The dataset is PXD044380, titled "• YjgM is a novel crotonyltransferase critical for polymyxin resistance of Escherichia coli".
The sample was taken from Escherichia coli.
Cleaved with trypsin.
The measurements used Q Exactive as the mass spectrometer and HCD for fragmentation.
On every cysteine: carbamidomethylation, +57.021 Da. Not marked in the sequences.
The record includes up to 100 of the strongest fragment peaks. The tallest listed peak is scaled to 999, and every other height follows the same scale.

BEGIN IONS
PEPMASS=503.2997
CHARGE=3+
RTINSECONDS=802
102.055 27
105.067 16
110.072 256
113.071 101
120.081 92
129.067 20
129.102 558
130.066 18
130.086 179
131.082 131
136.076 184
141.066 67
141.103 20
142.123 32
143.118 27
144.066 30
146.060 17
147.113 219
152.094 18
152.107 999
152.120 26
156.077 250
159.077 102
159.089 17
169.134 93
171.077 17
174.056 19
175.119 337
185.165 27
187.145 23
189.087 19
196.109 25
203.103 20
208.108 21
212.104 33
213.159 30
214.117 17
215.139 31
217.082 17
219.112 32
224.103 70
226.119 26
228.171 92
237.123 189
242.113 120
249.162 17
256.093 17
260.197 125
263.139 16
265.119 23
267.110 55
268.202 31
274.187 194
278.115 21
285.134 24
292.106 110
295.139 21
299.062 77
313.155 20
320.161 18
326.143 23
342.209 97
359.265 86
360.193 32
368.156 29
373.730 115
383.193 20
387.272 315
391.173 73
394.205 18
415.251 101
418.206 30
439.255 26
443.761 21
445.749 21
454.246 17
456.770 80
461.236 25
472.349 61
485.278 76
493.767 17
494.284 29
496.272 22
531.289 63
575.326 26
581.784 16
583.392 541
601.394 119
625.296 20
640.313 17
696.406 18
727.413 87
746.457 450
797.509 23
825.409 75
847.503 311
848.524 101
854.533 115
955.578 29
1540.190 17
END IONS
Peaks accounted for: 147.113 (y1 +K) | 260.197 (y2 +I) | 359.265 (y3 +V) | 472.349 (y4 +I) | 601.394 (y5 +E) | 797.509 (y6 +K[+68.0262]) | 854.533 (y7 +G) | 955.578 (y8 +T) | 228.171 (b2 +VK) | 342.209 (b3 +N) | 454.246 (b8²⁺) | 575.326 (b10²⁺ +EI) | 129.102 (y1-H2O) | 130.086 (y1-NH3) | 583.392 (y5-H2O) | 696.406 (y12-NH3²⁺) | 445.749 (b8-NH3²⁺) | 326.143 (int. NPN) | 383.193 (int. GK[+68.0262]E) | 439.255 (int. K[+68.0262]EI) | 102.055 (imm E)
Candidates, best first:
#1 VKNPNTGK[+68.0262]EIVIK (99%)
Mods: crotonylation on K8 | Calculated monoisotopic mass: 1506.8770 Da | Precursor mass error: +0.2 ppm | Share of listed intensity explained: 28% | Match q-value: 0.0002 | Observed mass: 1506.877 Da | Order taken from the database: V1-K2, P4-N5